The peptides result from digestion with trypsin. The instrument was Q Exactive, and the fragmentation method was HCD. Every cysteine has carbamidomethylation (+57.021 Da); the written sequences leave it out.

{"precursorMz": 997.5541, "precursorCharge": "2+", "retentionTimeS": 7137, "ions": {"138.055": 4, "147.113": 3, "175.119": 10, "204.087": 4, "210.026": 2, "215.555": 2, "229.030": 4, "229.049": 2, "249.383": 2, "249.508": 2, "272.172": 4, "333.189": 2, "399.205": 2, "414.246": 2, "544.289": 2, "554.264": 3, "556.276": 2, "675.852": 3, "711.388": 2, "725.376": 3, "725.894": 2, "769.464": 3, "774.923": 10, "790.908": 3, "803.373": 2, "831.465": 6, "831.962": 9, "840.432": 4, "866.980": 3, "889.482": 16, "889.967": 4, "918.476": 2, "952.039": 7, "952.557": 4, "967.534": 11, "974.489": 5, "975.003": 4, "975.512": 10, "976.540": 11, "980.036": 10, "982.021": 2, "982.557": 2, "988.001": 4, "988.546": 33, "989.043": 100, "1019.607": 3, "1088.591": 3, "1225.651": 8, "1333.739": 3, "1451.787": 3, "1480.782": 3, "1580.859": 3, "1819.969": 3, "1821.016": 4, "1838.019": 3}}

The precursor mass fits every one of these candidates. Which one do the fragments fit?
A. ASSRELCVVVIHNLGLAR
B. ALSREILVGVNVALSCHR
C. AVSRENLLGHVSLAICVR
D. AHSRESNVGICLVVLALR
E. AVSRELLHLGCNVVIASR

E

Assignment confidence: 99%
Annotated peaks: 175.119 = y1, 333.189 = y3, 918.476 = y8, 975.512 = y9, 1088.591 = y10, 1225.651 = y11, 1580.859 = y14, 414.246 = b4, 769.464 = b7, 1019.607 = b9, 675.852 = b12²⁺, 725.376 = b13²⁺, 774.923 = b14²⁺, 831.465 = b15²⁺, 866.980 = b16²⁺, 1819.969 = b17, 889.482 = b8-NH3, 988.546 = p-H2O²⁺, 989.043 = p-NH3²⁺, 831.962 = b15²⁺ isotope